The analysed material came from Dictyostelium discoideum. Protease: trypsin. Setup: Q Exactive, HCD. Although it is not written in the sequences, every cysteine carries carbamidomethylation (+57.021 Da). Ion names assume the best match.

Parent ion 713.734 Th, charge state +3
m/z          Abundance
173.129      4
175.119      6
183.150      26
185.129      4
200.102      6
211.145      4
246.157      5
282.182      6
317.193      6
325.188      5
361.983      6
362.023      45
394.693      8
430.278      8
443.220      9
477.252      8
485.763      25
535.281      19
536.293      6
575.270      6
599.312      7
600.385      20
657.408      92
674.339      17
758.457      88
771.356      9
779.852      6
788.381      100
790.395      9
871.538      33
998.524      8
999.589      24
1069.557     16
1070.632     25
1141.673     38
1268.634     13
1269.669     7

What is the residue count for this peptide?
22 residues.

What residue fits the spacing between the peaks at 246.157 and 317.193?
Taking the difference yields 71.036, in agreement with alanine (A), residue mass 71.037.

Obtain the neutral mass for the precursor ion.
The calculation (m/z − 1.00728) × 3 returns 2138.180 Da.

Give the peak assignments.
- y1 +R, 175.119
- y2 +A, 246.157
- y3 +A, 317.193
- y4 +L, 430.278
- y6 +GI, 600.385
- y7 +G, 657.408
- y8 +T, 758.457
- y9 +L, 871.538
- y11 +GA, 999.589
- y12 +A, 1070.632
- y13 +A, 1141.673
- b5, 575.270
- b6 +V, 674.339
- b7 +N, 788.381
- b7(2+), 394.693
- b8(2+) +P, 443.220
- b9 +I, 998.524
- b10 +A, 1069.557
- b10(2+), 535.281
- b12(2+) +AG, 599.312
- b13 +A, 1268.634
- b7-NH3, 771.356
- b17-NH3(2+), 790.395
- internal-PI-CO, 183.150
- internal-IA, 185.129
- internal-AAG, 200.102
- internal-PI, 211.145
- internal-PIA, 282.182
- internal-NPI, 325.188

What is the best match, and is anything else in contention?
KTEDTVNPIAAGALTGGILAAR (secure, 99%)

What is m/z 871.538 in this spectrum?
m/z 871.538 is labelled y9, which refers to the last 9 residues (LTGGILAAR), charge 1+.